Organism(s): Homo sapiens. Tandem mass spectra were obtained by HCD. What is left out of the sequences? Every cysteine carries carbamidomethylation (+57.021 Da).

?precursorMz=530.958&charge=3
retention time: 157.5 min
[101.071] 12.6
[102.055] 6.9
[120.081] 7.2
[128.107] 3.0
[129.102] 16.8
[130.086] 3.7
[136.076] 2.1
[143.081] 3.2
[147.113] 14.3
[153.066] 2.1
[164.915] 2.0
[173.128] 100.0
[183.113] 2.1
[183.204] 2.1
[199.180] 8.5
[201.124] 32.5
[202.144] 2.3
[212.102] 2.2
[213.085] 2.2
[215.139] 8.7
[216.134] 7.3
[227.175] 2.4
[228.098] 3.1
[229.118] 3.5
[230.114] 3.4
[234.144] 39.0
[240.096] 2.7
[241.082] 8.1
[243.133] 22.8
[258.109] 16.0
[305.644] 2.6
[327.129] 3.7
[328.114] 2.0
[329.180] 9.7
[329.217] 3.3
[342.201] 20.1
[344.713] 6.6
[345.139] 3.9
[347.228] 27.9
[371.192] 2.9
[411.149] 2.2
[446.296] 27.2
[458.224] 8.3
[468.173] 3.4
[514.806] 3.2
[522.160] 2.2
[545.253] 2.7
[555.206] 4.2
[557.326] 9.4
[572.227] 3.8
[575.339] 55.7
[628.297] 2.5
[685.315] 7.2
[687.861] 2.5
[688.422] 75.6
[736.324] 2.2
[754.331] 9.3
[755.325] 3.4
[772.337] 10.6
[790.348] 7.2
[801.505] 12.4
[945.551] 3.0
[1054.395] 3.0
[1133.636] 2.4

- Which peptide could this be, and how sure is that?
  SIQESTGSIIEVLSK
Chance of being right: 99%
Could also be: none

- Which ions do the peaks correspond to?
  147.113: y1 +K
234.144: y2 +S
347.228: y3 +L
446.296: y4 +V
575.339: y5 +E
688.422: y6 +I
344.713: y6^2+
801.505: y7 +I
945.551: y9 +GS
1133.636: y11 +ST
201.124: b2 +SI
329.180: b3 +Q
458.224: b4 +E
545.253: b5 +S
790.348: b8 +TGS
129.102: y1-18
130.086: y1-17
216.134: y2-18
329.217: y3-18
215.139: y4-17^2+
557.326: y5-18
514.806: y10-18^2+
183.113: b2-18
628.297: b6-18
685.315: b7-18
772.337: b8-18
173.128: a2
199.180: internal II-28
227.175: internal II
229.118: internal EV
230.114: internal QE-28
240.096: internal QE-18
243.133: internal IE
258.109: internal QE
327.129: internal QES-18
342.201: internal IEV
345.139: internal QES
371.192: internal IQE
101.071: Q immonium
102.055: E immonium

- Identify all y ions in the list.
  y1, y2, y3, y4, y5, y6, y7, y9 and y11.

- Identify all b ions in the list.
  b2, b3, b4, b5 and b8.

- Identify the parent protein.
  Peroxisomal multifunctional enzyme type 2 (HSD17B4, P51659), residues 287 to 301.